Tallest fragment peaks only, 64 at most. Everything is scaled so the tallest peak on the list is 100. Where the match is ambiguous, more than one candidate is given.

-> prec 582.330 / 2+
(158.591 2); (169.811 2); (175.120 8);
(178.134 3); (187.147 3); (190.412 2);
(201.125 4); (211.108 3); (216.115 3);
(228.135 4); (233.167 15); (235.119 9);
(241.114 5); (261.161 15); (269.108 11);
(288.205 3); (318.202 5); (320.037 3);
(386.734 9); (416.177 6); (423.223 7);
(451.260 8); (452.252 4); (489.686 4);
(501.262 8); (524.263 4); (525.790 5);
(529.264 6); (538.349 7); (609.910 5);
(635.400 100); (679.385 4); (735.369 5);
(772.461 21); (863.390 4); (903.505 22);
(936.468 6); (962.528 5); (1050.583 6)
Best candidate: LFMHPHIIR, probability 99%
Theoretical neutral mass: 1162.6434 Da | Matched intensity: 74% | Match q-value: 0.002 | Neutral mass: 1162.645 Da | Residues the ladder does not order: H6-I7
Matched peaks: 175.120 -> y1+; 233.167 -> a2+; 235.119 -> internal HP; 241.114 -> internal MH-CO; 261.161 -> b2+; 269.108 -> internal MH; 288.205 -> y2+; 318.202 -> y5++; 386.734 -> y6++; 416.177 -> internal FMH; 452.252 -> y7++; 525.790 -> y8++; 529.264 -> b4+; 538.349 -> y4+; 635.400 -> y5+; 772.461 -> y6+; 903.505 -> y7+; 1050.583 -> y8+

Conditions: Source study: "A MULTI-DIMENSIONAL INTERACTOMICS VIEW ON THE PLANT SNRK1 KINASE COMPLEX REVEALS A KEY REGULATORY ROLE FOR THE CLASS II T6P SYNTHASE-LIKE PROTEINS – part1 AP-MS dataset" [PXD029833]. Origin (species): Arabidopsis thaliana. Cleavage enzyme: trypsin.